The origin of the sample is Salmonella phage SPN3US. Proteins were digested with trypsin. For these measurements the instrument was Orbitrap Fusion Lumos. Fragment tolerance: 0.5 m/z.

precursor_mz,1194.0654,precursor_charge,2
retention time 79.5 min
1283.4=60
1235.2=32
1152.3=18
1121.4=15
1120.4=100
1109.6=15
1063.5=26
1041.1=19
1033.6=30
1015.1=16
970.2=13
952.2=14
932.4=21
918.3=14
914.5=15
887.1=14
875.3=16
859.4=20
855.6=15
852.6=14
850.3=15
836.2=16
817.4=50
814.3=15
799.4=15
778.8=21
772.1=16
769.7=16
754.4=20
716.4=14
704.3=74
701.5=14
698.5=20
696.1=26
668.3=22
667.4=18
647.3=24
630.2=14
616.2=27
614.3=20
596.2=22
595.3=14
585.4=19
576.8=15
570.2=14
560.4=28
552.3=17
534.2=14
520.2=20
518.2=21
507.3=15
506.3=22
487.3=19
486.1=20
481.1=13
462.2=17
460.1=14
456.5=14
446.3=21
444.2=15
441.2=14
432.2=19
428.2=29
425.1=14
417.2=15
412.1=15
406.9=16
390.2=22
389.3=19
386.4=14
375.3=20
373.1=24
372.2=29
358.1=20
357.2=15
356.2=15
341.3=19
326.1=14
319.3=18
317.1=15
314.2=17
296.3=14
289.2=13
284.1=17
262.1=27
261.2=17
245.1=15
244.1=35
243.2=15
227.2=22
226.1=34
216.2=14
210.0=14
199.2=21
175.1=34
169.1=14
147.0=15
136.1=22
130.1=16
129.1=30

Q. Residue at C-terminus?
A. R, arginine.

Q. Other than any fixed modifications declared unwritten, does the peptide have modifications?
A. No, nothing to report.

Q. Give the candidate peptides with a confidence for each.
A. LLNEENYEVYGMDIGSNAISR
Estimated probability: 99%

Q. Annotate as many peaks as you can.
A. 1120.4 (y_11); 704.3 (y_7); 1283.4 (y_12); 817.4 (y_8); 244.1 (y_2-H2O); 175.1 (y_1); 428.2 (y_4-H2O); 560.4 (y_5); 262.1 (y_2); 1063.5 (y_10); 647.3 (y_6); 136.1 (Imm-Y); 446.3 (y_4); 199.2 (a_2); 932.4 (y_9); 859.4 (b_7-NH3); 375.3 (y_3); 341.3 (b_3); 1121.4 (y_11 13C)

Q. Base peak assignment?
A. Ion: y_11. m/z: 1120.4. Corresponds to the last 11 residues (GMDIGSNAISR), charge 1+.

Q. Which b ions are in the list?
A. b3.